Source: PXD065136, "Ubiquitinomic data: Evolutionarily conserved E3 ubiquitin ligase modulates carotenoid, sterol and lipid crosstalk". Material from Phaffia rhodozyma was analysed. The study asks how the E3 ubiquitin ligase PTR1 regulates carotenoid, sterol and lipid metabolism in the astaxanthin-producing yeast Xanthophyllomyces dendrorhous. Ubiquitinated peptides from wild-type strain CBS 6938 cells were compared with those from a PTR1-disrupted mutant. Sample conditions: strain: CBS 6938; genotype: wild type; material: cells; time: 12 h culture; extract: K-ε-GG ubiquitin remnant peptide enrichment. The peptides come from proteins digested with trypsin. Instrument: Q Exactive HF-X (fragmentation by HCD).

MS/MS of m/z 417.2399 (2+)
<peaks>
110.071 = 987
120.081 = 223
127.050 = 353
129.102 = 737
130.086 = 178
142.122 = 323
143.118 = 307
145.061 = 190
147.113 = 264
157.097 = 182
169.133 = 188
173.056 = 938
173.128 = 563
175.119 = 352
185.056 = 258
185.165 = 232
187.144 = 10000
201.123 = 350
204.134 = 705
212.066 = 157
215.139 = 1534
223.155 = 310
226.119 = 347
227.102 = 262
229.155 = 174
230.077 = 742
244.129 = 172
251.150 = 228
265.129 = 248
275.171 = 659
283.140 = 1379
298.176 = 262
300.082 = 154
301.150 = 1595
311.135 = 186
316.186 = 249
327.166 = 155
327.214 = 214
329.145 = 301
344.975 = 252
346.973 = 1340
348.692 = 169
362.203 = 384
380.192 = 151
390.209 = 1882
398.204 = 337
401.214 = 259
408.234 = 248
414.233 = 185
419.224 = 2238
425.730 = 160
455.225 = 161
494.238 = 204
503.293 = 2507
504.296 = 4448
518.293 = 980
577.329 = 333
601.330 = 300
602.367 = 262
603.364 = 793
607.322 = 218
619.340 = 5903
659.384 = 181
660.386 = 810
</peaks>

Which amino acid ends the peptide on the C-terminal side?
Lysine (K).

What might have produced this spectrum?
- TITVGSAGK (confident, 99%)

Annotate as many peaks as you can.
127.050 → int. GS-H2O
129.102 → y1-H2O+
130.086 → y1-NH3+
145.061 → int. GS
147.113 → y1+
157.097 → int. VG
173.128 → int. TV-CO
187.144 → a2+
201.123 → int. TV
204.134 → y2+
215.139 → b2+
226.119 → int. VGS-H2O
244.129 → int. VGS
275.171 → y3+
298.176 → b3-H2O+
316.186 → b3+
362.203 → y4+
401.214 → y5-H2O+
408.234 → prec-H2O++
419.224 → y5+
518.293 → y6+
601.330 → y7-H2O+
619.340 → y7+